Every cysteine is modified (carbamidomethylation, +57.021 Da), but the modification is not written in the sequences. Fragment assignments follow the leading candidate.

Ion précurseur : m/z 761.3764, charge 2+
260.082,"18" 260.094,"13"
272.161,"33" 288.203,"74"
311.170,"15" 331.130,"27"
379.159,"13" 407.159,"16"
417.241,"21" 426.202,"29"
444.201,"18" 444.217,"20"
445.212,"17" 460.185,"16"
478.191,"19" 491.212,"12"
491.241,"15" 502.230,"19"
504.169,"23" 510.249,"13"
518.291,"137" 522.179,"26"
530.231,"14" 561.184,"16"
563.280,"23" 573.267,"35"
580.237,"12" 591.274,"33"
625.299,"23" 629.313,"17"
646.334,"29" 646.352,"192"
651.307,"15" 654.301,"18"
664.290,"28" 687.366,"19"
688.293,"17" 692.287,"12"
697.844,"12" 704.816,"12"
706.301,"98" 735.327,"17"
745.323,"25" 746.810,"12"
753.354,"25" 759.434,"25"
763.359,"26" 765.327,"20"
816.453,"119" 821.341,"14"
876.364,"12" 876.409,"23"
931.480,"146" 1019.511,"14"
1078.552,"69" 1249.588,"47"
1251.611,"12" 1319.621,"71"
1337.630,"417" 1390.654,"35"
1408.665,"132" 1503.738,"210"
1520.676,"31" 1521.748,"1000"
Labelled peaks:
m/z 288.203: y2
m/z 417.241: y3
m/z 518.291: y4
m/z 646.352: y5
m/z 759.434: y6
m/z 816.453: y7
m/z 931.480: y8
m/z 1078.552: y9
m/z 1337.630: y12
m/z 1408.665: y13
m/z 272.161: b3
m/z 444.201: b5
m/z 591.274: b6
m/z 706.301: b7
m/z 876.409: b9
m/z 1319.621: y12-H2O
m/z 1390.654: y13-H2O
m/z 311.170: b4-H2O
m/z 426.202: b5-H2O
m/z 573.267: b6-H2O
m/z 688.293: b7-H2O
m/z 563.280: a6
m/z 1521.748: precursor
Proposed sequence: IASGDFDGLQTELR (near certain, 99%)
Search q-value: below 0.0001; Source protein: Tetratricopeptide TPR_2 repeat protein (Amuc_0025, B2UL83); Position in protein: 80-93; Protein's organism: Akkermansia muciniphila; Neutral mass: 1520.738 Da; Order taken from the database: G4-D5, L13-R14
Apparently also in the isolation window: MEGALNAFPVSAEGK/2 at m/z 760.87, with y5 491.241, b5 502.230, y7 687.366, y10 1019.511

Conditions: This sample is of Akkermansia muciniphila ATCC BAA-835 origin. Sample details: strain: ATCC BAA-835; treatment: monoculture; medium: BHI base medium; material: cell pellet; time: 24 h. The protease used was trypsin. Instrument = timsTOF Pro.